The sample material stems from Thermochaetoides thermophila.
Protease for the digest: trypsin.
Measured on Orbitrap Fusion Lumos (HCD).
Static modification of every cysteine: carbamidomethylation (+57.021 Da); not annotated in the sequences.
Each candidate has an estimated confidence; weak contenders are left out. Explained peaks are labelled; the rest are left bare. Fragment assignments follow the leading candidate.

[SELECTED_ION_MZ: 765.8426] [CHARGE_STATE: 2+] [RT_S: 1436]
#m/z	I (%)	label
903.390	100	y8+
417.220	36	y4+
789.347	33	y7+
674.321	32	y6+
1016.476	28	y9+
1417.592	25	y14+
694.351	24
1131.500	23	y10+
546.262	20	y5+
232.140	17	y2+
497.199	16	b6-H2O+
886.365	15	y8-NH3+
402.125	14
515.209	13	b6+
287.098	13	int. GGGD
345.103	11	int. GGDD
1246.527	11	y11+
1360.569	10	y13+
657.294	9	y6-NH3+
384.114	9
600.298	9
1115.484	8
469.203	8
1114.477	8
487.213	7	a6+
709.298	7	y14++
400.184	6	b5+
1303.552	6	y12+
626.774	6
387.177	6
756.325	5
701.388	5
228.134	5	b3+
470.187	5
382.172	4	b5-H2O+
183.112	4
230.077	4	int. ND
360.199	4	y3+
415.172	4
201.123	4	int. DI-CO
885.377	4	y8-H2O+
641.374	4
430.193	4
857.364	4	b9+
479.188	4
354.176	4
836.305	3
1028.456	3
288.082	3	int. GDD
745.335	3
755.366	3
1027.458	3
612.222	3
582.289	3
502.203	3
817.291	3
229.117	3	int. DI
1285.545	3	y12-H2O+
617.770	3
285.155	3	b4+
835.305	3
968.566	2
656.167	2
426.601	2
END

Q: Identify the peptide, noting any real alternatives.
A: IGGGDDINDQEGQGR, 99%